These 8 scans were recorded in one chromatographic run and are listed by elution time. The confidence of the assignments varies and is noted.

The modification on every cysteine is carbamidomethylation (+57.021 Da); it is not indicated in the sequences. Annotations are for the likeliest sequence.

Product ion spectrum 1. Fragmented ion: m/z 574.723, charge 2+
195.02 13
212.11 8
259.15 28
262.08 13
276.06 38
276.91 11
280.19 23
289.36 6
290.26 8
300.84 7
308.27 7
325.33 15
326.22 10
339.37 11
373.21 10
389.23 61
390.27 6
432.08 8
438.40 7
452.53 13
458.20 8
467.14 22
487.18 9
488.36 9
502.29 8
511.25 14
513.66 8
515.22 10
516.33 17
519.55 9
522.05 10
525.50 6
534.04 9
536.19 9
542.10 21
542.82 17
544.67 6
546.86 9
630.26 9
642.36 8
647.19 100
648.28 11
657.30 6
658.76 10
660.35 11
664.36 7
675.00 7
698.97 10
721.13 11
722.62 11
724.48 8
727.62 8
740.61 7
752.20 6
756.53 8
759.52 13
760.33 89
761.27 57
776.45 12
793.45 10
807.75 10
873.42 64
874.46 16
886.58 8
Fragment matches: no ion series assigned
Call: unassigned
Observed mass: 1147.431 Da

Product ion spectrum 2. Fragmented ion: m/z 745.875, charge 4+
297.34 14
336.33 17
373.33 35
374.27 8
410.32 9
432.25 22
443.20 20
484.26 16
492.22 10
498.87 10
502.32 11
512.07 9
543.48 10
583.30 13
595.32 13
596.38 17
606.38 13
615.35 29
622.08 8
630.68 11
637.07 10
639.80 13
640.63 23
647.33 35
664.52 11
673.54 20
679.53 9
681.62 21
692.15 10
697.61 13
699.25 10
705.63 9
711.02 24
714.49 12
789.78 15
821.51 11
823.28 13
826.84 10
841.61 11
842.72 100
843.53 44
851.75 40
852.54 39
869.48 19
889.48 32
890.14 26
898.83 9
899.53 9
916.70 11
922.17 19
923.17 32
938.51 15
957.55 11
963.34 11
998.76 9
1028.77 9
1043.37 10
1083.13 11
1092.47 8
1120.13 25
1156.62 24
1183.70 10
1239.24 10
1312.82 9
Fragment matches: 373.33 -> y3, 502.32 -> y4, 841.61 -> y7, 842.72 -> y14++, 963.34 -> y16++, 1043.37 -> y17++, 1120.13 -> y19++, 851.75 -> y22+++, 889.48 -> y23+++, 697.61 -> b13++, 484.26 -> y4-H2O, 410.32 -> b4-H2O, 595.32 -> b6-H2O, 596.38 -> b6-NH3, 890.14 -> b16-H2O++ or y15-H2O++, 898.83 -> y15++ or b16++, 1183.70 -> b11 or y10, 374.27 -> y3 isotope
Call: QSVLGQKPGCKIPECNREGIPEEPEK at M+1
Conf.: 80%
Other possibilities: QSVLGQKPGCKIPECN[Deamidated]REGIPEEPEK (15%)
Either deamidation, or the instrument picked a heavier isotope.
Observed mass: 2979.471 Da (M+1 peak)

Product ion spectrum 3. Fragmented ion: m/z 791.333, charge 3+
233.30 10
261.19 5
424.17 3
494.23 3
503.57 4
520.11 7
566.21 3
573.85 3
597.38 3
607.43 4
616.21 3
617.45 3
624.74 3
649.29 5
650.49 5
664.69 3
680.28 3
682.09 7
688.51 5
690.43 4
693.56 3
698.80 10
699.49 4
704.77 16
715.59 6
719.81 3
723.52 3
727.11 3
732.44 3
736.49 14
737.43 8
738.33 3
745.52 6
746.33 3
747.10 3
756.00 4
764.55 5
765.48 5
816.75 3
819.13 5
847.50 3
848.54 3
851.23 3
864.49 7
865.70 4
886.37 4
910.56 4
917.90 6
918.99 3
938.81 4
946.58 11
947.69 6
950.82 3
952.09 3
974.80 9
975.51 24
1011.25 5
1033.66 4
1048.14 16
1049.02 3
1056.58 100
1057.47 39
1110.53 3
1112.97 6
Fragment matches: 886.37 -> y7, 688.51 -> y11++, 745.52 -> y12++, 946.58 -> y16++, 1056.58 -> y18++, 1112.97 -> y19++, 261.19 -> b2, 424.17 -> b3, 736.49 -> y12-H2O++, 233.30 -> a2, 974.80 -> y17++ or b17-H2O++
Call: FIYGGCQGNNNNFQSENVCK plus a sodium ion in place of a proton (+21.982 Da), site not determined
Conf.: 90%
Observed mass: 2370.977 Da

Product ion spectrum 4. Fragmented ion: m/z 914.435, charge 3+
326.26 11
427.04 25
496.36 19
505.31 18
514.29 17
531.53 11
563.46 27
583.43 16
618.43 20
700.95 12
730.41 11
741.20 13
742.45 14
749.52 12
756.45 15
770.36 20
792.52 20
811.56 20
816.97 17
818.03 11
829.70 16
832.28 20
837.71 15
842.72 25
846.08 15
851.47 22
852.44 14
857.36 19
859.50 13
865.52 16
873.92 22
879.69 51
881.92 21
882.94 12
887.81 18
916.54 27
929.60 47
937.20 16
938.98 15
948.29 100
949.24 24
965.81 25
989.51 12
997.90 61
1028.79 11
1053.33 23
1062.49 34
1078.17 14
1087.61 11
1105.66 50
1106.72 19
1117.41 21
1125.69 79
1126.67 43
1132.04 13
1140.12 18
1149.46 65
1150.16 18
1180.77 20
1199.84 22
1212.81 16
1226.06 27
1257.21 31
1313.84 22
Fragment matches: 505.31 -> y5, 618.43 -> y6, 842.72 -> y8, 929.60 -> y9, 1028.79 -> y10, 1125.69 -> y11, 563.46 -> y11++, 1212.81 -> y12, 1313.84 -> y13, 832.28 -> y16++, 937.20 -> y18++, 1105.66 -> y21++, 1149.46 -> y22++, 1199.84 -> y23++, 1257.21 -> y24++, 770.36 -> b7, 1180.77 -> b11, 857.36 -> b16++, 879.69 -> y17-H2O++, 326.26 -> b3-H2O, 514.29 -> b5-H2O, 851.47 -> b8-H2O, 756.45 -> b14-H2O++, 1062.49 -> b20++ or y20++, 852.44 -> b8-H2O isotope, 1126.67 -> y11 isotope
Call: EVDTSSEVPITTM[Oxidation]TSPVSSHITATGR plus a sodium ion in place of a proton (+21.982 Da), site not determined
Conf.: 90%
Observed mass: 2740.283 Da

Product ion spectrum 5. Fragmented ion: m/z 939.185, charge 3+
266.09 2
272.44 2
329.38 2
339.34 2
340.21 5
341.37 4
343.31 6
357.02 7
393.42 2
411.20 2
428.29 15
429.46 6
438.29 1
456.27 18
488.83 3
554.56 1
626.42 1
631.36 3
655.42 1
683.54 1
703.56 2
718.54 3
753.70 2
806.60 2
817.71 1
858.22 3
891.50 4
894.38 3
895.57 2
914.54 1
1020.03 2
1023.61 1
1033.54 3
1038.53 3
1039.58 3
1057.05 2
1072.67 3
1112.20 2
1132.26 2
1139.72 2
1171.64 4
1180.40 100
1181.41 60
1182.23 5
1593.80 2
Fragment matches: 1038.53 -> y18++, 1180.40 -> y21++, 272.44 -> b3, 343.31 -> b4, 456.27 -> b5, 428.29 -> a5
Call: VGDAIPSVVVFEGEPEKKVNLAELFK at M+1
Conf.: 60%
Other possibilities: anything else (40%)
Observed mass: 2814.533 Da (M+1 peak)

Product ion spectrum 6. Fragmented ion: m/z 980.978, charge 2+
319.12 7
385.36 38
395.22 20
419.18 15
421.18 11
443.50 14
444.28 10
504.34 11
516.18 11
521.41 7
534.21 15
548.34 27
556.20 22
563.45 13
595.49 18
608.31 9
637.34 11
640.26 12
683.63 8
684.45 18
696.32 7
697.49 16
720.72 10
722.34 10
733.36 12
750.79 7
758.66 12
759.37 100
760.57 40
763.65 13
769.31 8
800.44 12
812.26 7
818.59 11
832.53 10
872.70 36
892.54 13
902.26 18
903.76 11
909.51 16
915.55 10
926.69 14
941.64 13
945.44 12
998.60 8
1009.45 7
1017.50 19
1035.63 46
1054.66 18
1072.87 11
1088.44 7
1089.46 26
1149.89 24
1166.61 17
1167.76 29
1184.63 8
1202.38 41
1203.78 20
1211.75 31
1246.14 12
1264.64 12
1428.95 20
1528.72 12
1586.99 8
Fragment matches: 563.45 -> y5, 759.37 -> y7, 872.70 -> y8, 1035.63 -> y9, 1264.64 -> y11, 1528.72 -> y13, 534.21 -> b5, 697.49 -> b6, 812.26 -> b7, 1089.46 -> b9, 1202.38 -> b10, 1017.50 -> y9-H2O, 516.18 -> b5-H2O, 909.51 -> b8-NH3, 1184.63 -> b10-H2O, 760.57 -> y7 isotope
Call: IN[Deamidated]FGTYDNYIPVSELSK
Conf.: 95%
Matched intensity: 38% | Observed mass: 1959.941 Da

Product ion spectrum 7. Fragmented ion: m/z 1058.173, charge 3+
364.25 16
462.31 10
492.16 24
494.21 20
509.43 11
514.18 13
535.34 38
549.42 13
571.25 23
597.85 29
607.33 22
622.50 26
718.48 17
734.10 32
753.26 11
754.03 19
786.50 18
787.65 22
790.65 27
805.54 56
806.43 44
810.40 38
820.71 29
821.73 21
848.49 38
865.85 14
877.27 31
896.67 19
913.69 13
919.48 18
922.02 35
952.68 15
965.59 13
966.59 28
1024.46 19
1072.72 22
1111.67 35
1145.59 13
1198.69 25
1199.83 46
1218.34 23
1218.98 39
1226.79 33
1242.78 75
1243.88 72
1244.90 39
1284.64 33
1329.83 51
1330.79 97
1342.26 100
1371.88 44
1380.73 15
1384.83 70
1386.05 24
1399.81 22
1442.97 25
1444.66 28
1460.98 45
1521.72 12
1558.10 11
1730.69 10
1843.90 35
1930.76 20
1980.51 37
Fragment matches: 718.48 -> y6, 805.54 -> y7, 1145.59 -> y10, 1242.78 -> y11, 1329.83 -> y12, 1442.97 -> y13, 1730.69 -> b14, 865.85 -> b14++, 1843.90 -> b15, 1284.64 -> b22++, 913.69 -> b15-H2O++, 1243.88 -> y11 isotope
Call: SHTEN[Deamidated]ICQVECEELLSPNLLSIINCAK
Conf.: 45%
Other possibilities: SHTENICQ[Deamidated]VECEELLSPNLLSIINCAK (25%); anything else (30%)
Positional isomers that this scan does not fully resolve.
Observed mass: 3171.497 Da

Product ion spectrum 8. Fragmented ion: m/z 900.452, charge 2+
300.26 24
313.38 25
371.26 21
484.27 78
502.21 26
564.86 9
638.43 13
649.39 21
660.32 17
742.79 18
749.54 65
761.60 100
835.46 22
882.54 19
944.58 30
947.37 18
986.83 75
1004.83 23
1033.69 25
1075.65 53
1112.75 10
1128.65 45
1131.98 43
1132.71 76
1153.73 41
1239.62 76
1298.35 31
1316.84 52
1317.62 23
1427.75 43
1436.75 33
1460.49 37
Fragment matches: 502.21 -> y4, 835.46 -> y7, 1033.69 -> y9, 1132.71 -> y10, 1316.84 -> y12, 300.26 -> b3, 371.26 -> b4, 484.27 -> b5, 1112.75 -> b11, 1427.75 -> b14, 749.54 -> b8-H2O
Call: [Formyl]-VGDAIPSVVVFEGEPEK
Conf.: 90%
Matched intensity: 37% | Observed mass: 1798.889 Da

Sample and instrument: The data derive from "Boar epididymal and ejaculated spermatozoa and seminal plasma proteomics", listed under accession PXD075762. The sample material stems from Sus scrofa domesticus. Sample conditions: strain: Pietrain; material: epididymal spermatozoa; health: mature fertile; fraction: gel band 17; extract: SDS extraction, SDS-PAGE in-gel tryptic digest. Proteins were cut into peptides with trypsin. MS2 spectra: CID, acquired on LTQ Orbitrap Velos. The fragment scans are low resolution (about ±0.5 m/z).